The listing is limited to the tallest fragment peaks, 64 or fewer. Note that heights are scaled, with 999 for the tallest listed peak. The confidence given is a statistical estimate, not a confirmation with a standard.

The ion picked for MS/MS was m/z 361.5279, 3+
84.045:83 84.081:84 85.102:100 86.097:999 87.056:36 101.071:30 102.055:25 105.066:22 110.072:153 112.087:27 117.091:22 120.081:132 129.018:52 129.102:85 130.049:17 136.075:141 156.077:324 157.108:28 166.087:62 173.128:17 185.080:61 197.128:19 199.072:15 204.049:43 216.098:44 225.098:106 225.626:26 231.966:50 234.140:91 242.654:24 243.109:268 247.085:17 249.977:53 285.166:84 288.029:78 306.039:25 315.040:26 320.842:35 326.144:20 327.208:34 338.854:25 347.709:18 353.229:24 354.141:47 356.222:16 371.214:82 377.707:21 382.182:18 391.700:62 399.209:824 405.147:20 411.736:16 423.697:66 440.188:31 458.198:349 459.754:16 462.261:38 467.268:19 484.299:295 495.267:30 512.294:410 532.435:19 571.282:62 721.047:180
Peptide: RQNLLSQSH, very strong
Formula: C44H75N17O15
Error: -0.9 ppm
Explained intensity: 69%
Cleavages seen: 6 of 8
Protein match: Spectrin beta chain, non-erythrocytic 1 (SPTBN1, Q01082)
Measured neutral mass: 1081.562 Da
Assigned peaks: 156.077 is y1, 243.109 is y2, 458.198 is y4, 571.282 is y5, 285.166 is b2, 399.209 is b3, 512.294 is b4, 225.098 is y2-18, 354.141 is y3-17, 440.188 is y4-18, 382.182 is b3-17, 495.267 is b4-17, 411.736 is b7-18^2, 371.214 is a3, 484.299 is a4, 216.098 is internal SQ, 84.045 is imm(Q-17), 86.097 is imm(L/I), 87.056 is imm(N), 101.071 is imm(Q), 110.072 is imm(H), 112.087 is imm(R-17)

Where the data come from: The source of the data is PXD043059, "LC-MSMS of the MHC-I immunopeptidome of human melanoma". Biological source: Homo sapiens. The sample: extract: MHC class I immunoprecipitated peptides. Prep note: protease digestion skipped. Which instrument? orbitrap.